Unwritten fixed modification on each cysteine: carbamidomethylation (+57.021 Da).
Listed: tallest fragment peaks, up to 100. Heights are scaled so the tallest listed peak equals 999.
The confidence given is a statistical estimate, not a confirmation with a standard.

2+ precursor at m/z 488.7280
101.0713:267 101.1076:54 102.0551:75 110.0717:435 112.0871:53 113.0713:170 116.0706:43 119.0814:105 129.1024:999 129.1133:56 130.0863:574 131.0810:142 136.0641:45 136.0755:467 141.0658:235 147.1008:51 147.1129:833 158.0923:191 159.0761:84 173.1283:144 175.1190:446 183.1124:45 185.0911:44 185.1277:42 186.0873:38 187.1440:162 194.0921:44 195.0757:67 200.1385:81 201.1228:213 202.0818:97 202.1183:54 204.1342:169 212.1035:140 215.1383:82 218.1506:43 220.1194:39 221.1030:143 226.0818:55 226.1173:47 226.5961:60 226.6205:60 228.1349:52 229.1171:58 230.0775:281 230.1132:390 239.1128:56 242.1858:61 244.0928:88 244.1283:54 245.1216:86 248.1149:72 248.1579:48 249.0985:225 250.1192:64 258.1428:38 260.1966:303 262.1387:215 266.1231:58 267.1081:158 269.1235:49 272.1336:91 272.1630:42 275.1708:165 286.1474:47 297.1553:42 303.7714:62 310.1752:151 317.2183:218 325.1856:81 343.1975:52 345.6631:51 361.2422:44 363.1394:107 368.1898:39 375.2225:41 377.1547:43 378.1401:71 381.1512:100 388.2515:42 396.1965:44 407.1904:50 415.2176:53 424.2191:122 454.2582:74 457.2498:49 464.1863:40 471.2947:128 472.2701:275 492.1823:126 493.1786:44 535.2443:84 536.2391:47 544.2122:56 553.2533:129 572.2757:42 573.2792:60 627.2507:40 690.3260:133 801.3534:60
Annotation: y1 = 147.1129; y2 = 310.1752; y3 = 424.2191; y4 = 553.2533; y5 = 690.3260; y5²⁺ = 345.6631; b2 = 159.0761; y1-H2O = 129.1024; y1-NH3 = 130.0863; y3-NH3 = 407.1904; y4-H2O = 535.2443; y4-NH3 = 536.2391; y6-NH3 = 801.3534; b2-H2O = 141.0658; b3-H2O = 269.1235; a2 = 131.0810; int(HEN-H2O) = 363.1394; int(HEN) = 381.1512; int(HENY) = 544.2122; immonium Q = 101.0713; immonium K = 101.1076; immonium E = 102.0551; immonium H = 110.0717; immonium Y = 136.0755
Match: GTQHENYK
Reliability: 99%
Lower-ranked matches: -
PTMs: none; Chemical formula: C41H61N13O15; Monoisotopic mass: 975.4410 Da; Precursor mass error: +0.4 ppm; Share of listed intensity explained: 42%; Backbone bonds with an ion: 6 of 7; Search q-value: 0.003; Protein match: Sodium/potassium-transporting ATPase subunit beta-2 (nrv2, Q24048); Protein positions: 117-124; Observed mass: 975.441 Da

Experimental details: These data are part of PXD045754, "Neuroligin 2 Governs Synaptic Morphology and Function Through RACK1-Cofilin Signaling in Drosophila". The biological material was derived from Drosophila melanogaster. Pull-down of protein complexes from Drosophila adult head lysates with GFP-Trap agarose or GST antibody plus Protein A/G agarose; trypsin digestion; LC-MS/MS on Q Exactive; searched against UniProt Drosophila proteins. Sample conditions: extract: affinity pull-down. The peptides come from proteins digested with trypsin. The measurements used Q Exactive as the mass spectrometer and HCD for fragmentation.